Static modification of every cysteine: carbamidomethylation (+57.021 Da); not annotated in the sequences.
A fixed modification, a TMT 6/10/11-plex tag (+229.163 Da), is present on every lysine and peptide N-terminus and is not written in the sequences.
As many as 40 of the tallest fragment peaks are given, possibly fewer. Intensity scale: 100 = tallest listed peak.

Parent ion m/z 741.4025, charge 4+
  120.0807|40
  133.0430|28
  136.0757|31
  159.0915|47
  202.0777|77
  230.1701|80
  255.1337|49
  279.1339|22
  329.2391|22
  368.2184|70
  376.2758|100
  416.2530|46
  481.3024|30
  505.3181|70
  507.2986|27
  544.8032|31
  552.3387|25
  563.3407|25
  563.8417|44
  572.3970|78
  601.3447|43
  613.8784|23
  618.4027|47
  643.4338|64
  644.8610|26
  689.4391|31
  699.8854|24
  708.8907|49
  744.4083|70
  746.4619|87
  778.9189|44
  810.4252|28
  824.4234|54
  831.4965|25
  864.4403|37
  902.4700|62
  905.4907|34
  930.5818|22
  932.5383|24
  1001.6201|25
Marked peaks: imm C(cam) 133.0430, imm W 159.0915, tag ion 230.1701, y1+ 376.2758, b3++ 416.2530, y2+ 505.3181, b6++ 544.8032, b7++ 601.3447, y3+ 618.4027, b8++ 644.8610, y4+ 689.4391, b9-H2O++ 699.8854, b9++ 708.8907, b10++ 744.4083, y5+ 746.4619, b11++ 824.4234, b3+ 831.4965, b13++ 902.4700, y6+ 932.5383
Top hit: KEN[+0.9840]GAELSQACVGINWGAIEK
How sure: 0.98
Molecular formula: C121[13C]12H215N30[15N]3O40S | Monoisotopic mass: 2961.5838 Da | Mass error: -1.0 ppm | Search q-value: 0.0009 | Stretches of unproven order: K1-N3, G4-E6, V12-G13, I14-N15

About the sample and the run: Organism: Chryseobacterium sp. P567. The sample: strain: WX1; material: cells; time: 24 h; medium: doxycycline degradation medium. Proteins were subjected to digestion with trypsin. Fragmentation: HCD; instrument: Orbitrap Exploris 480.